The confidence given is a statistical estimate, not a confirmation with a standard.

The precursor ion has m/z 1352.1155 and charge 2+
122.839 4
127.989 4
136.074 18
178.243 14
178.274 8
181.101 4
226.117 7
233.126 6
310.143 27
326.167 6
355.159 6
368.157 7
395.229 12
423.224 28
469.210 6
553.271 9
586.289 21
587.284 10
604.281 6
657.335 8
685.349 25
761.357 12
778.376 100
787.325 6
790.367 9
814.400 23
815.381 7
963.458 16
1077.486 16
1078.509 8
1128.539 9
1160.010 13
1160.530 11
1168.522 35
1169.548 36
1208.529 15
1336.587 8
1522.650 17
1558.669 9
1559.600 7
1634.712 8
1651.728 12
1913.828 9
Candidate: GFYPPDIYVEWQMNGQPQENYK (90%)
Molecular formula: C125H171N29O37S | Theoretical neutral mass: 2702.2111 Da | Mass error: +2.0 ppm | Cleavages seen: 10 of 21 | Observed mass: 2702.216 Da
Fragment assignments:
122.839 4 ?
127.989 4 ?
136.074 18 Imm-Y
178.243 14 ?
178.274 8 ?
181.101 4 ?
226.117 7 internal QP
233.126 6 ?
310.143 27 ?
326.167 6 internal PDI
355.159 6 internal PQE
368.157 7 b3
395.229 12 ?
423.224 28 internal PPDI
469.210 6 ?
553.271 9 y4
586.289 21 ?
587.284 10 ?
604.281 6 ?
657.335 8 ?
685.349 25 internal PPDIYV
761.357 12 y6-NH3
778.376 100 y6
787.325 6 ?
790.367 9 b7
814.400 23 ?
815.381 7 ?
963.458 16 y8
1077.486 16 y9
1078.509 8 ?
1128.539 9 ?
1160.010 13 y19-NH3^2
1160.530 11 ?
1168.522 35 y19^2
1169.548 36 ?
1208.529 15 y10
1336.587 8 y11
1522.650 17 y12
1558.669 9 ?
1559.600 7 ?
1634.712 8 y13-NH3
1651.728 12 y13
1913.828 9 y15

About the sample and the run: Experimental condition: organism: Saccharomyces cerevisiae. The proteins were cleaved with trypsin. Fragmentation mode: HCD.